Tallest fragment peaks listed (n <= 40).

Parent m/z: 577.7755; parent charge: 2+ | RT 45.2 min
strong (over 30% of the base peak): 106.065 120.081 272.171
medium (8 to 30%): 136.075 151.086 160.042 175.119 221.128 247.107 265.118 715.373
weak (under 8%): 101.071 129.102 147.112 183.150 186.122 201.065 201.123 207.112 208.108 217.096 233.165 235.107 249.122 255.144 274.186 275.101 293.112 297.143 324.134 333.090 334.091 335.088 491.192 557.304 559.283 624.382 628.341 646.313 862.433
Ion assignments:
175.119,y_1 +R
272.171,y_2 +P
557.304,y_5 +GLD
628.341,y_6 +A
715.373,y_7 +S
862.433,y_8 +F
293.112,b_2 +EY
255.144,y_2-NH3
275.101,b_2-H2O
265.118,a_2
207.112,internal FS-CO
217.096,internal FS-H2O
235.107,internal FS
120.081,Imm-F
136.075,Imm-Y
First choice: EYFSAGLDPR
Certainty: near certain, 99%
PTMs: none
Error: -3.4 ppm
Explained intensity: 62%
Backbone bonds with an ion: 6 of 9
Observed mass: 1153.536 Da

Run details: Proteins were subjected to digestion with trypsin. Mass spectrometer: Q Exactive.